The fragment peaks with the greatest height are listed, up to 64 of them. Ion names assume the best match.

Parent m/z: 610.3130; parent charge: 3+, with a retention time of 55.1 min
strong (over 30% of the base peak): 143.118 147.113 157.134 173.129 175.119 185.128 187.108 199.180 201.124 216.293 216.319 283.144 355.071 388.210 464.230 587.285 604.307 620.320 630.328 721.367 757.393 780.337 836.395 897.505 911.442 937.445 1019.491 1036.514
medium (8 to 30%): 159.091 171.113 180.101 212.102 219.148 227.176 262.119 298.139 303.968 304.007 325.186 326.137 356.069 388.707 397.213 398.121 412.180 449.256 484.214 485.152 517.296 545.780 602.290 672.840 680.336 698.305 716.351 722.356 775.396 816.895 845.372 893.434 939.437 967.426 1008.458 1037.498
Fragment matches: 175.119: y1 +R; 464.230: y4 +GMT; 620.320: y6 +GV; 721.367: y7 +T; 836.395: y8 +D; 937.445: y9 +T; 1036.514: y10 +V; 587.285: y11^2+ +H; 757.393: y14^2+ +NLL; 397.213: b6^2+; 1019.491: y10-NH3; 298.139: b2-H2O; 412.180: b3-H2O; 388.210: b6-H2O^2+; 388.707: b6-NH3^2+; 545.780: b9-H2O^2+; 604.307: prec-H2O^3+
Peptide: EK(cm)NLLHVTDTGVGMTR [75%]
Neutral mass: 1827.917 Da

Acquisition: Taxon: Bos taurus. Sample details: material: testes parenchyma. Proteins were digested with trypsin. The instrument was Q Exactive, and the fragmentation method was HCD.